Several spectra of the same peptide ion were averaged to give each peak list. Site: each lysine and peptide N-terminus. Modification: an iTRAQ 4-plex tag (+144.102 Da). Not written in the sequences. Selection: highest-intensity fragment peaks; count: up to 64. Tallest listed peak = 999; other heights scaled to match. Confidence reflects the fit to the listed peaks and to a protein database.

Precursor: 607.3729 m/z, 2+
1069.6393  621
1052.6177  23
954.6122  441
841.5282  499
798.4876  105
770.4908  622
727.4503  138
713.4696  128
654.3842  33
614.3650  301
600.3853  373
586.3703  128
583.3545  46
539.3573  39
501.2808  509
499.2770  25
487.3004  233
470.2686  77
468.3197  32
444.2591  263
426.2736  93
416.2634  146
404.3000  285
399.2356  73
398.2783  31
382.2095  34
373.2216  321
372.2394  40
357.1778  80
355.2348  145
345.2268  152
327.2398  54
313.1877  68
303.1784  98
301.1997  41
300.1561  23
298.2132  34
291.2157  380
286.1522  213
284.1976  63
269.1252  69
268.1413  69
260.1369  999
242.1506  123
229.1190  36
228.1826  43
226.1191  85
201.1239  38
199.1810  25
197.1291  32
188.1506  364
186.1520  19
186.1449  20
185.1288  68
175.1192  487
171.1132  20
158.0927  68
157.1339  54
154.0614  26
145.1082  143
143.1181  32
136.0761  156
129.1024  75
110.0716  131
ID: DLAGIIAIQR
How sure: almost certain
Modified residues: only the fixed ones
Molecular formula: C51[13C]3H96N15[15N]O15
Calculated monoisotopic mass: 1212.7312 Da
Matched intensity: 71%
Residues whose order the peaks leave open: none
What each peak is: int. GI-CO = 143.1181; whole tag = 145.1082; int. LA-CO = 157.1339; y1-NH3 = 158.0927; int. GI = 171.1132; y1 = 175.1192; int. LA = 185.1288; int. IQ = 242.1506; b1 = 260.1369; int. GII = 284.1976; y2-NH3 = 286.1522; int. IIA = 298.2132; y2 = 303.1784; int. AIQ = 313.1877; a2 = 345.2268; int. LAGI = 355.2348; b2 = 373.2216; y3-NH3 = 399.2356; y3 = 416.2634; int. IAIQ = 426.2736; b3 = 444.2591; y4-NH3 = 470.2686; y4 = 487.3004; b4 = 501.2808; y5-NH3 = 583.3545; a5 = 586.3703; y5 = 600.3853; b5 = 614.3650; y6 = 713.4696; b6 = 727.4503; y7 = 770.4908; b7 = 798.4876; y8 = 841.5282; y9 = 954.6122

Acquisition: This sample is of Plasmodium falciparum origin. Dissociation method: HCD.